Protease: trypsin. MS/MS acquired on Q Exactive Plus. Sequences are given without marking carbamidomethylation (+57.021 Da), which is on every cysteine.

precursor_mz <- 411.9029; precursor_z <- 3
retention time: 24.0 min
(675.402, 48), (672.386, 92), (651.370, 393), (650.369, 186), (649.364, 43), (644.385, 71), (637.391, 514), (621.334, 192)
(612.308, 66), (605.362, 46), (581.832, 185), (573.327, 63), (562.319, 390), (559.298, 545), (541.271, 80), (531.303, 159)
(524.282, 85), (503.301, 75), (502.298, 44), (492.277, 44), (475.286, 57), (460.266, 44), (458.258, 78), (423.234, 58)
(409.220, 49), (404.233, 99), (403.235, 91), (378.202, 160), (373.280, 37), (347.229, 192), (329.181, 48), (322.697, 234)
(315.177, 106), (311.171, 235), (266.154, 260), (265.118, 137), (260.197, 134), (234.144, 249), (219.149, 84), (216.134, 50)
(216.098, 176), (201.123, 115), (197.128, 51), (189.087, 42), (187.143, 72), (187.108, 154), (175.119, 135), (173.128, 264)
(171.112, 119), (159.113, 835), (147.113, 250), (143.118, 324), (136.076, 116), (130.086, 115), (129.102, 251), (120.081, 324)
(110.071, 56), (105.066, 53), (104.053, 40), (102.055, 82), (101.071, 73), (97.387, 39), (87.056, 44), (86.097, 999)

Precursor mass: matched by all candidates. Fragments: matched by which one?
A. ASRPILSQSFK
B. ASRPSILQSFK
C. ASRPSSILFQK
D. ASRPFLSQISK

D - ASRPFLSQISK.

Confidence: 99%
Matched peaks:
immonium L/I 86.10
b5 559.30
y5 562.32
immonium F 120.08
y1-H2O 129.10
y1 147.11
y2 234.14
int LSQ-H2O 311.17
y3 347.23
y10^2 581.83
a5 531.30
y1-NH3 130.09
b3 315.18
b6 672.39
y4-NH3 458.26
immonium Q 101.07
a6 644.39
y4 475.29
y2-H2O 216.13
y6 675.40
int LSQ 329.18
y8^2 460.27